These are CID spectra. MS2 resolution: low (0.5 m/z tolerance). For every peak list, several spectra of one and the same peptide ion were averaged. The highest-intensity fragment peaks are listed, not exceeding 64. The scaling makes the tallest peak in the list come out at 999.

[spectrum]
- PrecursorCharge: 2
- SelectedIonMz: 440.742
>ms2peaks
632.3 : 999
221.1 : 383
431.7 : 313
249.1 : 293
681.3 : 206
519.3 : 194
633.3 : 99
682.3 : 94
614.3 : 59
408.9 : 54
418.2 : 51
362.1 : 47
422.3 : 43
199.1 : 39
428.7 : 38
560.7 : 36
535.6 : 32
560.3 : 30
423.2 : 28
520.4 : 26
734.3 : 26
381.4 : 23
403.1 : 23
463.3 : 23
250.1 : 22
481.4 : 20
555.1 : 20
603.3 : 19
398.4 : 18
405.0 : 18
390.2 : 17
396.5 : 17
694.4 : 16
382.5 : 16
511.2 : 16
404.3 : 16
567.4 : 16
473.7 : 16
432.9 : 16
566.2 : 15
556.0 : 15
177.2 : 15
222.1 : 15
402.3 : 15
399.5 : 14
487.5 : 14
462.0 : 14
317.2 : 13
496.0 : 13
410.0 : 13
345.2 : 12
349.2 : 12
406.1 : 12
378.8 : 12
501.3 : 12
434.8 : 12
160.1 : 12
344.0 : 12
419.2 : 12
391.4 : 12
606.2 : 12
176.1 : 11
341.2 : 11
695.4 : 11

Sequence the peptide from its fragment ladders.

Charge 2+ and m/z 440.742 put the neutral mass of the precursor at 879.469 Da.

Starting from water plus a proton (19.018), the y series reads from the C-terminus:
y? 418.2: +399.2 = residues left unassigned
y? 519.3: +101.1 = T
y? 632.3: +113.0 = L/I
Gap from the last y ion to MH+: 248.2 = a gap that fits F + T, or M(+15.99) + T (order open)

b series, reading in from the N-terminus, initial value a proton (1.007):
b2 249.1: +248.1 = a gap that fits F + T, or M(+15.99) + T (order open)
b3 362.1: +113.0 = L/I
b4 463.3: +101.2 = T
b5 560.3: +97.0 = P
b7 734.3: +174.0 = a gap that fits A + C, or S + S (order open)
Step from the last b ion to MH+ less water: 128.2 = K/Q

From these steps alone: <248.1>LTP<174.0>(K/Q). Mass does not tell L from I, so L stands for either.

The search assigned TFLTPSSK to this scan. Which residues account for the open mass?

TF accounts for the 248.1 gap (calc. 248.116).
SS accounts for the 174.0 gap (calc. 174.064).
The whole peptide comes to 879.470 Da, against 879.469 measured.

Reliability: 0.99
Ion assignments: 221.1 = a(2) | 249.1 = b(2) | 362.1 = b(3) | 418.2 = y(4) | 419.2 = y(4) iso1 | 431.7 = precursor-H2O++ | 463.3 = b(4) | 519.3 = y(5) | 520.4 = y(5) iso1 | 560.3 = b(5) | 614.3 = y(6)-H2O | 632.3 = y(6) | 633.3 = y(6) iso1 | 734.3 = b(7)